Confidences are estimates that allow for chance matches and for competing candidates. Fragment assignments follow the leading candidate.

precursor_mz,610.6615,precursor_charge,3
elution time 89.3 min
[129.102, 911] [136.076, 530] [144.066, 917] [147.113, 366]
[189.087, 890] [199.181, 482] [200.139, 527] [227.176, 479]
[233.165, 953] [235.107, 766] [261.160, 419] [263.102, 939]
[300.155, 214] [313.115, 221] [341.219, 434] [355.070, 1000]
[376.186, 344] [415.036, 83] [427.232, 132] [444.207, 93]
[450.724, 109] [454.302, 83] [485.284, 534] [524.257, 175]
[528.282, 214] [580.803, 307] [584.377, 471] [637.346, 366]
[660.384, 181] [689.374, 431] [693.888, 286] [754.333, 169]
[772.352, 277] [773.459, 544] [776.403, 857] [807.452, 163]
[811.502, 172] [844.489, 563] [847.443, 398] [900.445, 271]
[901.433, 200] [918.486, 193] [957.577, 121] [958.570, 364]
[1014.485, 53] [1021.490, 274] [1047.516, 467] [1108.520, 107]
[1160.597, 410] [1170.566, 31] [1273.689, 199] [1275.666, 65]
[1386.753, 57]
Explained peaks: 147.113: y1, 528.282: y4, 772.352: y6, 900.445: y7, 450.724: y7++, 1047.516: y8, 524.257: y8++, 1160.597: y9, 580.803: y9++, 1273.689: y10, 637.346: y10++, 693.888: y11++, 807.452: y13++, 444.207: b4, 129.102: y1-H2O, 200.139: y2-H2O, 754.333: y6-H2O, 313.115: b3-H2O, 189.087: a2, 341.219: internal-NLL, 454.302: internal-NLLI, 136.076: Y immonium
ID: DTNLLILFKEDYFAK
Match confidence: 0.99
Elemental formula: C87H132N18O25 | Calculated monoisotopic mass: 1828.9611 Da | Precursor mass error: +0.9 ppm | Explained intensity: 38% | Bonds covered: 9 of 14 | Protein match: Lupus La protein homolog (Ssb, P32067) | Protein's organism: Mus musculus | Residues whose order the peaks leave open: D1-T2, N3-L4, E10-D11, Y12-A14

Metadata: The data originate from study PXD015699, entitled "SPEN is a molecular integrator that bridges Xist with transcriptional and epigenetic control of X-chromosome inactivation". Taxonomy: Mus musculus. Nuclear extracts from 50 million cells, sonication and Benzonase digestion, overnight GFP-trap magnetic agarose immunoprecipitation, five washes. The sample: material: nuclear extract; extract: GFP-trap immunoprecipitate. The digestion used trypsin. Precursors were fragmented using HCD; instrument: Q Exactive HF-X.